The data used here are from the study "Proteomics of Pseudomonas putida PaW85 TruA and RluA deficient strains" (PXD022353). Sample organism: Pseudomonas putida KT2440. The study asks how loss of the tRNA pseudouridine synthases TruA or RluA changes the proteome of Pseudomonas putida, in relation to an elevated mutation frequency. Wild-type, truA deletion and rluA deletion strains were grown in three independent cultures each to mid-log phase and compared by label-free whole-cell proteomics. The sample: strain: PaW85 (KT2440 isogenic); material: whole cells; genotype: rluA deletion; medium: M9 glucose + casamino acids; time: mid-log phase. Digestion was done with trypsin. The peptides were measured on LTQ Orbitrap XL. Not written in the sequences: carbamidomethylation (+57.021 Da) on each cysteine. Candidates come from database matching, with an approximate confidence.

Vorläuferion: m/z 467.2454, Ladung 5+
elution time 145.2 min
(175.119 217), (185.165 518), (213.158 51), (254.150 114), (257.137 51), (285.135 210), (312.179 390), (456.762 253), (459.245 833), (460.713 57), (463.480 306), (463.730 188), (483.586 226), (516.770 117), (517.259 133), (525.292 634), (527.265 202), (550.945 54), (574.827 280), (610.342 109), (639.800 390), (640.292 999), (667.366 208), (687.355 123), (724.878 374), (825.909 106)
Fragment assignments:
m/z 175.119: y1
m/z 456.762: y7^2+
m/z 525.292: y8^2+
m/z 574.827: y9^2+
m/z 610.342: y10^2+
m/z 667.366: y11^2+
m/z 724.878: y12^2+
m/z 483.586: y12^3+
m/z 527.265: y13^3+
m/z 825.909: y14^2+
m/z 550.945: y14^3+
m/z 213.158: b2
m/z 516.770: y8-NH3^2+
m/z 185.165: a2
m/z 254.150: internal VPG
Candidate peptides:
1) LVPGVSEAMDNAVHHAYIRPR 99%
Modifications: none; Elemental formula: C102H162N32O29S; Explained intensity: 48%; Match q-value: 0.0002; From protein: ATP-binding protein (PP_3024, Q88IH5); Position in protein: 220-240; Organism: Pseudomonas putida; Precursor neutral mass: 2331.191 Da; Residues the ladder does not order: L1-V2, P3-E7, H15-P20